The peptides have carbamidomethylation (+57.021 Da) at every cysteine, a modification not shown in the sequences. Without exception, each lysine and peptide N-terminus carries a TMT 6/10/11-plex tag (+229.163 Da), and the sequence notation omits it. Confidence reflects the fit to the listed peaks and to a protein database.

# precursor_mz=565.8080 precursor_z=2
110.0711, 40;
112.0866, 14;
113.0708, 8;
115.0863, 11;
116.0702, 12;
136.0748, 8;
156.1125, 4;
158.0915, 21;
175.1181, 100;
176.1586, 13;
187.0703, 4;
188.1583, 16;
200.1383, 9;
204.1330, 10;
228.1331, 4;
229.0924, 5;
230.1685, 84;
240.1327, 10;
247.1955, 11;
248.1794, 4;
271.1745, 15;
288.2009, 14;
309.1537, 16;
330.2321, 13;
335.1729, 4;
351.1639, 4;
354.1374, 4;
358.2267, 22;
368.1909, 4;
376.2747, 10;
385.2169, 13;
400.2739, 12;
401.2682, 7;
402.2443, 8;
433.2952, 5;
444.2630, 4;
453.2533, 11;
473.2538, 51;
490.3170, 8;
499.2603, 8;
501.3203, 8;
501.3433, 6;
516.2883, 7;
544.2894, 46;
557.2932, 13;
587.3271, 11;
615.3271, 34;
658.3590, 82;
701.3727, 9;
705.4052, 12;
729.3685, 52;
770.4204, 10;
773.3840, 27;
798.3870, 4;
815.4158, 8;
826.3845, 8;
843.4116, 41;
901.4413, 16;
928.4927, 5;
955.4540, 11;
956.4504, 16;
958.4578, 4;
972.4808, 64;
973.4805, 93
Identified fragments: 112.09 R-17 immonium, 158.09 y1-17, 175.12 y1, 187.07 internal-DA, 200.14 internal-NL-28, 228.13 internal-NL, 229.09 internal-NN, 230.17 cleaved tag, 271.17 y2-17, 288.20 y2, 330.23 a1, 358.23 b1, 385.22 y3-17, 402.24 y3, 473.25 b2, 499.26 y4-17, 516.29 y4, 544.29 b3, 557.29 precursor-17(2+), 587.33 y5, 615.33 b4, 658.36 y6, 701.37 a5, 729.37 b5, 773.38 y7, 815.42 a6, 826.38 b6-17, 843.41 b6
Peptide call: QDAANNLR (99%)
Modified residues: only the fixed ones
Elemental formula: C43[13C]4H80N15[15N]O16
Mass error: -2.5 ppm
Explained intensity: 60%
Bonds covered: 7 of 7
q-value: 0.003
Source protein: Protein disulfide-isomerase A4 (PDIA4, P13667)
Location: 324-331
Measured neutral mass: 1129.601 Da
Residues the ladder does not order: none

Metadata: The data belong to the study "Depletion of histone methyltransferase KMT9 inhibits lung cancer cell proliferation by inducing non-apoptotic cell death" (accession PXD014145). The sample analysed here came from Homo sapiens. Sample details: strain: A549; material: cells; time: 3 days after transfection; medium: DMEM with 10% fetal calf serum; mixed conditions: siControl and siKMT9alpha knock-down, 4 replicates each. Proteins were digested with trypsin. The peptide ions were fragmented by HCD; the mass spectrometer was Q Exactive.